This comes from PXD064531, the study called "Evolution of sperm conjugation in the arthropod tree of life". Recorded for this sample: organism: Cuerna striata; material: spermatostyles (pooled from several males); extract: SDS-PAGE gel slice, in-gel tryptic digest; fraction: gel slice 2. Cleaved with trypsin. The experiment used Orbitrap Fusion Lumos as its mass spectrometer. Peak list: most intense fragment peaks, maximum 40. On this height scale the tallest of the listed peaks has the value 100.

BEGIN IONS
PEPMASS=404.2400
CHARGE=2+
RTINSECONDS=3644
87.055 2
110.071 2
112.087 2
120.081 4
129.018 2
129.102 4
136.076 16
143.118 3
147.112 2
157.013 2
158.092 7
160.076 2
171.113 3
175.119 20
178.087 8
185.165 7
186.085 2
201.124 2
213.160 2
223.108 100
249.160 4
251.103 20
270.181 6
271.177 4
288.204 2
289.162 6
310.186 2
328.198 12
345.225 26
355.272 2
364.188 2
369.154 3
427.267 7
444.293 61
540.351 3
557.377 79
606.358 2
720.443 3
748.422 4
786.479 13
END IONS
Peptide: SYIVGLR [99%]
Calculated monoisotopic mass: 806.4650 Da
Precursor error: +0.5 ppm
Matched intensity: 85%
Protein: Cilia- and flagella-associated protein 206 (g.25793, A0A1B6G3D0)
Location: 601-607
Neutral mass: 806.465 Da
Order not shown by the fragments: none
Peaks accounted for: 112.087: imm R-NH3, 136.076: imm Y, 143.118: int. GL-CO, 158.092: y1-NH3, 171.113: int. GL, 175.119: y1, 185.165: int. IV-CO, 213.160: int. IV, 223.108: a2, 251.103: b2, 270.181: int. IVG, 271.177: y2-NH3, 288.204: y2, 328.198: y3-NH3, 345.225: y3, 364.188: b3, 427.267: y4-NH3, 444.293: y4, 540.351: y5-NH3, 557.377: y5, 720.443: y6